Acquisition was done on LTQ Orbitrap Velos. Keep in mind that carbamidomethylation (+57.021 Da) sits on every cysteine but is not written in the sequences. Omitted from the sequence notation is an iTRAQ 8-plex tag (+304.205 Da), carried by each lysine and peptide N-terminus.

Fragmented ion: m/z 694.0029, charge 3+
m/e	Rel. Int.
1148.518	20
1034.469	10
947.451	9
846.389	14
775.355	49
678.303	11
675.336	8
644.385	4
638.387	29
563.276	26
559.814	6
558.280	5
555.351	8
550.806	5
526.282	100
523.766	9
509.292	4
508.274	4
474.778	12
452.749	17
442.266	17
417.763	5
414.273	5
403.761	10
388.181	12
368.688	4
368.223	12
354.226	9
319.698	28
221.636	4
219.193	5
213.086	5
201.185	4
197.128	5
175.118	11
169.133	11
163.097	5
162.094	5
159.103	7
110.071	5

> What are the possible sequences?
HLT[+79.9663]PVNSTAPDATSER
How sure: confident, 99%

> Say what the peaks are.
175.118 (y1+) | 563.276 (y5+) | 678.303 (y6+) | 775.355 (y7+) | 388.181 (y7++) | 846.389 (y8+) | 947.451 (y9+) | 1034.469 (y10+) | 1148.518 (y11+) | 442.266 (b1+) | 221.636 (b1++) | 555.351 (b2+) | 368.688 (b3++) | 523.766 (b6++) | 638.387 (b3-H3PO4+) | 319.698 (b3-H3PO4++) | 368.223 (b4-H3PO4++) | 417.763 (b5-H3PO4++) | 474.778 (b6-H3PO4++) | 558.280 (b7-H2O++) | 414.273 (a1+) | 169.133 (int PV-CO) | 197.128 (int PV) | 213.086 (int PD) | 110.071 (H immonium)

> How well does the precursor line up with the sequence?
We calculate m/z 694.0053, so the error is -3.5 ppm.